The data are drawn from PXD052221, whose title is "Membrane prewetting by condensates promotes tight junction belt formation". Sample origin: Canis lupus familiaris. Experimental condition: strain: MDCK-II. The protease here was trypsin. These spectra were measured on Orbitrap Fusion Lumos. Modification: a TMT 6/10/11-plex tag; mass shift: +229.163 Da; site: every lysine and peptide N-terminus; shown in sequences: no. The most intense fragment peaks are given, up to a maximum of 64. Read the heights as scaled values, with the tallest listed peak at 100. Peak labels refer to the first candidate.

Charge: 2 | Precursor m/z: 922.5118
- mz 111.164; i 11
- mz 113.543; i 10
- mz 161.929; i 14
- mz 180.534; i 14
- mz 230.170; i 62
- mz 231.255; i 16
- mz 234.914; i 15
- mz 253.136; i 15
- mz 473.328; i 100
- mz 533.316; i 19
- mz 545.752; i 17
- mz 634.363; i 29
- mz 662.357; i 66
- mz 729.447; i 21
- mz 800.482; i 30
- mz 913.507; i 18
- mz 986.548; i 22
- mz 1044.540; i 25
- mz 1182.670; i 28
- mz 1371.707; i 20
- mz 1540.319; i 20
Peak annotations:
473.328	y2 +PK
729.447	y5 +GAQ
800.482	y6 +A
986.548	y8 +AD
1182.670	y10 +PV
533.316	b3 +TTT
662.357	b4 +E
1044.540	b8
1371.707	b12
634.363	a4
913.507	parent-H2O^2+
230.170	intact tag
Possible sequences:
1. TTTEPVADAGAQPK, 0.90
Modified residues: only the fixed ones
Precursor mass error: -0.1 ppm
From protein: Zinc finger CCCH domain-containing protein 4 (ZC3H4, A0A8C0MWD0)
Location: 1193-1206